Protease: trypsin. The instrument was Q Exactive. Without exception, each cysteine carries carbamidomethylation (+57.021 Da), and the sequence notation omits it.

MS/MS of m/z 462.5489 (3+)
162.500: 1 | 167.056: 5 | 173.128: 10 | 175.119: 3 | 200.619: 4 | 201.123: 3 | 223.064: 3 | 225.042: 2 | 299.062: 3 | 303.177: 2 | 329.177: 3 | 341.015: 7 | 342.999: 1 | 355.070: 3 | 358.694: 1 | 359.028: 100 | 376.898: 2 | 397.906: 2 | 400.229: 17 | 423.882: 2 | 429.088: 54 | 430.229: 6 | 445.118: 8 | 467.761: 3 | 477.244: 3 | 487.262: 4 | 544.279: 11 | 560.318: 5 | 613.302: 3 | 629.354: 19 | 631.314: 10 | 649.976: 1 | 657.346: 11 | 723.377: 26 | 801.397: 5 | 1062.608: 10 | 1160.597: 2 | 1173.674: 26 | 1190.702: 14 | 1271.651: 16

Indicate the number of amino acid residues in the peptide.
13 residues in total.

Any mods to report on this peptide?
Yes, the peptide has phosphorylation on S2.

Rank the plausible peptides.
GS(ph)FRGGLSGSPQR [high, 98%]

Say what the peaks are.
400.229 → y3+
657.346 → b7-H3PO4+
544.279 → y5+
631.314 → y6+
801.397 → b9-H3PO4+
200.619 → y3++
487.262 → y4+
175.119 → y1+
329.177 → b7-H3PO4++
613.302 → y6-H2O+
303.177 → y2+

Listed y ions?
y1, y2, y3, y4, y5 and y6.